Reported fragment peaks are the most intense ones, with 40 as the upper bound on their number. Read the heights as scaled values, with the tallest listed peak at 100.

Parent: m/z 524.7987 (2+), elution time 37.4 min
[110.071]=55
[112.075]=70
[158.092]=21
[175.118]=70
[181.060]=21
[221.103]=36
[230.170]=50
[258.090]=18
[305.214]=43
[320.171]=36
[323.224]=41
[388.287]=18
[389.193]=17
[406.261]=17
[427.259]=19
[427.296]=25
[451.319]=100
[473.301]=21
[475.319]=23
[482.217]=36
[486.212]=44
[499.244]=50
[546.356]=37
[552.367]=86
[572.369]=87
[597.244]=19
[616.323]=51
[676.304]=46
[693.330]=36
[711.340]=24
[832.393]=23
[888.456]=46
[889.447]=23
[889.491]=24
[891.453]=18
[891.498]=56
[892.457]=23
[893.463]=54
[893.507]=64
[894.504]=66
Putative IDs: {"[TMTpro]-VAAPC[Carbamidomethyl]AR": 0.90}
PTMs: a TMTpro tag on the N-terminus and carbamidomethylation on C5; Chemical formula: C38[13C]7H78N12[15N]2O12S; Calculated mass: 1047.5820 Da; Bonds covered: 3 of 6; Taxon: Mus musculus; Order taken from the database: V1-A2, P4-A6
Marked peaks: 175.118 is y1, 475.319 is b2, 546.356 is b3, 158.092 is y1-17, 486.212 is y4-17, 305.214 is cleaved tag

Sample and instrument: The sample was prepared from Mus musculus. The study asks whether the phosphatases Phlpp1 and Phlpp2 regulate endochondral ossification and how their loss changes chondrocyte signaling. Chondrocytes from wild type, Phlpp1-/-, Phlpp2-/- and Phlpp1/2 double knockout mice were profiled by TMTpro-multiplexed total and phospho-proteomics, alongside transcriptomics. Recorded for this sample: material: chondrocytes; extract: total protein (unenriched); fraction: 02. For digestion, trypsin was used. Source instrument: Orbitrap Fusion Lumos.